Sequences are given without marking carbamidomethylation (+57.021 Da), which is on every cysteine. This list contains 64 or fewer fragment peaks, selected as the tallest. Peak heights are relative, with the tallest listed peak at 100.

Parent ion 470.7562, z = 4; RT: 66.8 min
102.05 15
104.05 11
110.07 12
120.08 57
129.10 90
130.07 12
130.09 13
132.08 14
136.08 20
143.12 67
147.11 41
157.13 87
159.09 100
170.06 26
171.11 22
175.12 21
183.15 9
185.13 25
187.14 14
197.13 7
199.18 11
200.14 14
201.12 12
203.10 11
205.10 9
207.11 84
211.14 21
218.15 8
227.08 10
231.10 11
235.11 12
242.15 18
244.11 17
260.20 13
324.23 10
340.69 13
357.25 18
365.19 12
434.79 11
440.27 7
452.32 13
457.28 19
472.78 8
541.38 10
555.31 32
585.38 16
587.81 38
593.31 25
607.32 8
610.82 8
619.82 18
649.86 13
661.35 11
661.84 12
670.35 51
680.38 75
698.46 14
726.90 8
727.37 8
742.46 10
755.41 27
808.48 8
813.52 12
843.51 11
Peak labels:
  175.12 y1
  680.38 y6
  340.69 y6++
  808.48 y7
  555.31 y10++
  670.35 y12++
  726.90 y13++
  755.41 y14++
  185.13 b2
  610.82 y11-H2O++
  661.35 y12-H2O++
  661.84 y12-NH3++
  157.13 a2
  102.05 Imm-E
  110.07 Imm-H
  159.09 Imm-W
Peptide matches:
1. ALWGITETEAKPGTHIR, 0.99
Molecular formula: C84H134N24O25; Theoretical neutral mass: 1878.9952 Da; Explained intensity: 35%; Cleavages seen: 8 of 16; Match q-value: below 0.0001; Residues whose order the peaks leave open: A1-L2, T6-E7, T8-A10, P12-I16

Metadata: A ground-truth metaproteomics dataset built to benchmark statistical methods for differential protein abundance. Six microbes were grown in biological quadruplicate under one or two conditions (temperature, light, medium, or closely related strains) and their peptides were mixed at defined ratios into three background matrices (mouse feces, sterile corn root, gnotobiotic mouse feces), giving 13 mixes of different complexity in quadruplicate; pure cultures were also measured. The proteins underwent trypsin digestion. Fragment spectra were generated by HCD and measured on Orbitrap Exploris 480.